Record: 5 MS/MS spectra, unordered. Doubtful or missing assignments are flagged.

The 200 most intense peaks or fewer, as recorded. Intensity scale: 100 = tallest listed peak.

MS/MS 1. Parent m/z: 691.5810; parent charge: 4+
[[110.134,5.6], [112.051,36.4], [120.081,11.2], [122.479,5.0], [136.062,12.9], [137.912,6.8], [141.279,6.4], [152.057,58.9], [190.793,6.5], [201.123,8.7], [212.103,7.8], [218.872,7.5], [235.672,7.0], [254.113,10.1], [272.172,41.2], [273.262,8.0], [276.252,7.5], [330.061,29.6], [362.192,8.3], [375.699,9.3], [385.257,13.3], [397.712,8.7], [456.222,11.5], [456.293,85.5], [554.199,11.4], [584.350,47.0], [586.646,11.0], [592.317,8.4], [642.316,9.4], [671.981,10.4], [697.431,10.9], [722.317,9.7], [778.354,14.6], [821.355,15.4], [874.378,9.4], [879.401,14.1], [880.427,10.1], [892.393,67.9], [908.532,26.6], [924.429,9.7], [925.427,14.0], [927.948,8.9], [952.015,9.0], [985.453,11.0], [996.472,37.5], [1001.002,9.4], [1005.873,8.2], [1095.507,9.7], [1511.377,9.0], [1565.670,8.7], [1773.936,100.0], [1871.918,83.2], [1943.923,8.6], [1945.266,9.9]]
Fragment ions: 272.172: y2, 385.257: y3, 456.293: y4, 584.350: y5, 697.431: y6, 908.532: y8, 1871.918: y17, 554.199: b4, 821.355: b7, 892.393: b8, 1773.936: y17-H3PO4, 456.222: b4-H3PO4, 362.192: b7-H3PO4(2+), 874.378: b8-H2O, 397.712: b8-H3PO4(2+), 879.401: b17-H3PO4(2+), 201.123: internal SL, 212.103: internal PN, 120.081: imm. F
Proposed peptide: ERTS(+79.97)PLGAPGS(+79.97)TFGHSLPNLQAIPR
P(correct): 35%
Also possible: ERTS(+79.97)PLGAPGSTFGHS(+79.97)LPNLQAIPR (confidence 35%); ERTS(+79.97)PLGAPGST(+79.97)FGHSLPNLQAIPR (confidence 15%)
The fragments leave the site open.

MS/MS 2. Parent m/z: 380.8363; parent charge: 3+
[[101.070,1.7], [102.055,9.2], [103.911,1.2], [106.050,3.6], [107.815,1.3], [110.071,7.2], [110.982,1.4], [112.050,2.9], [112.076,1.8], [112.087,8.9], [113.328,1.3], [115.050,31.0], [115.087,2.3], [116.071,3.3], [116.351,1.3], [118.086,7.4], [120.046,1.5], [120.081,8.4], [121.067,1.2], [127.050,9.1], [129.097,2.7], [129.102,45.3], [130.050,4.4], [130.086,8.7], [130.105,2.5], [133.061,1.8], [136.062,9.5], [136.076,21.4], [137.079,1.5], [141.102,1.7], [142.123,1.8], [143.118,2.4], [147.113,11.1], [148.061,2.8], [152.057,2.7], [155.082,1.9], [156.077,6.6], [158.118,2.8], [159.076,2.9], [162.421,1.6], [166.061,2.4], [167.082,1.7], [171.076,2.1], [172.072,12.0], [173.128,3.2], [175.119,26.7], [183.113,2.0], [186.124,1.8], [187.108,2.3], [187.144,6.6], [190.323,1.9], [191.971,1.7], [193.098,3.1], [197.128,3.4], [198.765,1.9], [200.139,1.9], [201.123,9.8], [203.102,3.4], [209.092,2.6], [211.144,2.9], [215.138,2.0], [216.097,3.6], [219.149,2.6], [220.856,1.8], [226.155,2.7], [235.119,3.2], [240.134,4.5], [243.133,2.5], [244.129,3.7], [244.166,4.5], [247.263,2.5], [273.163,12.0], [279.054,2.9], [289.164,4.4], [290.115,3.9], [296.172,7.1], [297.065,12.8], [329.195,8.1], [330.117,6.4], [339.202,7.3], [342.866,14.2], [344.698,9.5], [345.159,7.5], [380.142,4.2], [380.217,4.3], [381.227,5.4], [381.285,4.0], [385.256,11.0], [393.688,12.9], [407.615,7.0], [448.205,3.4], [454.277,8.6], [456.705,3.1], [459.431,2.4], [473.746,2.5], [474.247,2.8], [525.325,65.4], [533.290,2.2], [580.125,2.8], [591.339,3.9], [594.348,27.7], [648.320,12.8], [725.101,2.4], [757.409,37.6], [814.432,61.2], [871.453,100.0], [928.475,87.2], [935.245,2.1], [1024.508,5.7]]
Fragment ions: 175.119: y1, 525.325: y4, 456.705: y7(2+), 115.050: b2, 172.072: b3, 594.348: y5-H3PO4, 757.409: y6-H3PO4, 814.432: y7-H3PO4, 871.453: y8-H3PO4, 928.475: y9-H3PO4, 112.087: imm. R-NH3, 136.076: imm. Y, 137.079: imm. Y iso1
Proposed peptide: GGGGGYS(+79.97)PPRR
P(correct): 85%
Also possible: none close
Modifications: phosphorylation on S7
Calculated monoisotopic mass: 1139.4873 Da
Mass error: -0.2 ppm

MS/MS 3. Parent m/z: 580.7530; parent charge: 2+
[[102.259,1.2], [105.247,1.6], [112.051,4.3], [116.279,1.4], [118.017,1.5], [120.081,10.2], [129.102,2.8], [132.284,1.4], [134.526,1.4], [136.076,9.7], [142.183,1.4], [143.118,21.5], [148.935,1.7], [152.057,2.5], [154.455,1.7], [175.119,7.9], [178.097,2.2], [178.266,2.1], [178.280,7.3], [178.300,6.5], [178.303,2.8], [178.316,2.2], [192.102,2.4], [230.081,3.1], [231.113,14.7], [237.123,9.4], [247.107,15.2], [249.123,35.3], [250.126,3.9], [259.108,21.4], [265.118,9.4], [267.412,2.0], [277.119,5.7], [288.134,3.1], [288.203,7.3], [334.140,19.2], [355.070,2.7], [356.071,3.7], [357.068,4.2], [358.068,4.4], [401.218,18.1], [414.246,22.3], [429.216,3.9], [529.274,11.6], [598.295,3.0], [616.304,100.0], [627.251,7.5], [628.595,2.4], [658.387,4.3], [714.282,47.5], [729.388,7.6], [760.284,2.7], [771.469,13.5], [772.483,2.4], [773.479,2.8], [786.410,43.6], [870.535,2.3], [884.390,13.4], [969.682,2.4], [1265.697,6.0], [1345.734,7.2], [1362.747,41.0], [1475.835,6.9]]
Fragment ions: 175.119: y1, 288.203: y2, 627.251: y5, 714.282: y6, 884.390: y8, 277.119: b2, 334.140: b3, 414.246: y4-H3PO4, 529.274: y5-H3PO4, 616.304: y6-H3PO4, 729.388: y7-H3PO4, 786.410: y8-H3PO4, 259.108: b2-H2O, 429.216: b4-H2O, 249.123: a2, 120.081: imm. F, 250.126: a2 iso1
Proposed peptide: EFGISDGS(+79.97)IR
P(correct): 99%
Also possible: none close
Modifications: phosphorylation on S8
Calculated monoisotopic mass: 1159.4911 Da
Mass error: +0.3 ppm

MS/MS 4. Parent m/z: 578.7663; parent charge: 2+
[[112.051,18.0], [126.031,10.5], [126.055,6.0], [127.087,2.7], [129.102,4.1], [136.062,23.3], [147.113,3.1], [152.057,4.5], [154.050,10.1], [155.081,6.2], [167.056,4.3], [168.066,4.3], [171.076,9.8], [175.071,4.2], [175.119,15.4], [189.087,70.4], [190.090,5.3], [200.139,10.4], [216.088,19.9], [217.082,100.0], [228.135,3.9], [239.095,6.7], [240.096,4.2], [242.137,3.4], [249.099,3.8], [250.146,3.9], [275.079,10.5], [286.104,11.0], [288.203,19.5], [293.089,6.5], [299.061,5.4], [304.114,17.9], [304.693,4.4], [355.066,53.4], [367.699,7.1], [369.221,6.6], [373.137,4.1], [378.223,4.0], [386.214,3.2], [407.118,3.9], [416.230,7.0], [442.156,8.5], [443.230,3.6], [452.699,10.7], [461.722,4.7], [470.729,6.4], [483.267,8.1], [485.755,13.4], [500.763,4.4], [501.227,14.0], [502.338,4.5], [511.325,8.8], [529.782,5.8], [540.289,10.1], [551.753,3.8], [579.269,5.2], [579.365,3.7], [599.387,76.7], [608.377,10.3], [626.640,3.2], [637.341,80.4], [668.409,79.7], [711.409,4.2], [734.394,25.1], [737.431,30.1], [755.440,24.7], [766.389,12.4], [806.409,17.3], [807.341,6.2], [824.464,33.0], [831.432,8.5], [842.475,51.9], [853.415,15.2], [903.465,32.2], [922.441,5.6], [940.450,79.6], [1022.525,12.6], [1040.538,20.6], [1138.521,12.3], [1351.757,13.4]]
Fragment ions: 175.119: y1, 288.203: y2, 502.338: y4, 599.387: y5, 766.389: y6, 853.415: y7, 940.450: y8, 470.729: y8(2+), 217.082: b2, 304.114: b3, 668.409: y6-H3PO4, 755.440: y7-H3PO4, 378.223: y7-H3PO4(2+), 842.475: y8-H3PO4, 922.441: y8-H2O, 461.722: y8-H2O(2+), 286.104: b3-H2O, 373.137: b4-H2O, 189.087: a2, 529.782: precursor-H3PO4(2+), 175.071: internal SS, 190.090: a2 iso1
Proposed peptide: SESSS(+79.97)PTIIR
P(correct): 99%
Also possible: none close
Modifications: phosphorylation on S5
Calculated monoisotopic mass: 1155.5173 Da
Mass error: +0.7 ppm

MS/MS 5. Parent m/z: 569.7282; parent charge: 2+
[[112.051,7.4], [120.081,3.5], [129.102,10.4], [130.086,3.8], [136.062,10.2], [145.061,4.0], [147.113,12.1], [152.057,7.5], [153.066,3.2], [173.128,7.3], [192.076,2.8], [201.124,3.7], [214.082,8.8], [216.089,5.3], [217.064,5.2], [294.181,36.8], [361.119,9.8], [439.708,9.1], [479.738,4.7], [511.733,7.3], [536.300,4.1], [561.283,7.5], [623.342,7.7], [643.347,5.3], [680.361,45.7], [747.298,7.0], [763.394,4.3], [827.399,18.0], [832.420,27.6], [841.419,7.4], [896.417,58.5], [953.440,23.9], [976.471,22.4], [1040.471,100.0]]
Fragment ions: 147.113: y1, 294.181: y2, 623.342: y5, 680.361: y6, 827.399: y7, 145.061: b2, 129.102: y1-H2O, 130.086: y1-NH3, 763.394: y7-CH4SO, 896.417: y8-H3PO4, 953.440: y9-H3PO4, 214.082: b3-H3PO4, 361.119: b4-H3PO4, 747.298: b8-H3PO4, 173.128: internal SL-CO, 201.124: internal SL, 120.081: imm. F
Proposed peptide: SGS(+79.97)M(+15.99)GSLEFK
P(correct): 90%
Also possible: S(+79.97)GSM(+15.99)GSLEFK (confidence 5%)
The fragments leave the site open.
Modifications: phosphorylation on S3 and oxidation on M4
Calculated monoisotopic mass: 1137.4413 Da
Mass error: +0.4 ppm

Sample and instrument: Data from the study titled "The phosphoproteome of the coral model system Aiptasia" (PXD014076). The sample under study is from Exaiptasia diaphana. Protein cleavage by trypsin. Peaks come from MaxQuant's processed lists, in which most multiply charged fragments are given as 1+.